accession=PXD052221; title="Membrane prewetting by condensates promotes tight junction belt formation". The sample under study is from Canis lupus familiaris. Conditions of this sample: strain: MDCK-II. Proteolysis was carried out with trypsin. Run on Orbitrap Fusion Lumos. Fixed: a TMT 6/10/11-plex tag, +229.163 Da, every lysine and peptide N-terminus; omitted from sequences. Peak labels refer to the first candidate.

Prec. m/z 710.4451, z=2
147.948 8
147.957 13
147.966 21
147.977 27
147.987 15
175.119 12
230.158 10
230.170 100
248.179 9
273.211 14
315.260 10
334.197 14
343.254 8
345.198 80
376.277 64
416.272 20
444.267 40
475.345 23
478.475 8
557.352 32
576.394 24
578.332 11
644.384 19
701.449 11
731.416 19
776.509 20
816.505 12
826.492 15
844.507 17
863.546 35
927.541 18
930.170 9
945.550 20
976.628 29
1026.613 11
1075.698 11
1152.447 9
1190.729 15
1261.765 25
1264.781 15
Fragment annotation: 376.277 is y1 | 475.345 is y2 | 576.394 is y3 | 776.509 is y5 | 863.546 is y6 | 976.628 is y7 | 1075.698 is y8 | 345.198 is b1 | 444.267 is b2 | 557.352 is b3 | 644.384 is b4 | 731.416 is b5 | 844.507 is b6 | 945.550 is b7 | 826.492 is b6-H2O | 927.541 is b7-H2O | 1026.613 is b8-H2O | 416.272 is a2 | 816.505 is a6 | 701.449 is precursor-H2O²⁺ | 230.170 is whole tag
Peptide candidates: {"DVLSSITVK": 0.99}
Modified residues: only the fixed ones
Monoisotopic mass: 1418.8750 Da
Species: Canis lupus
Measured neutral mass: 1418.876 Da
Residues whose order the peaks leave open: none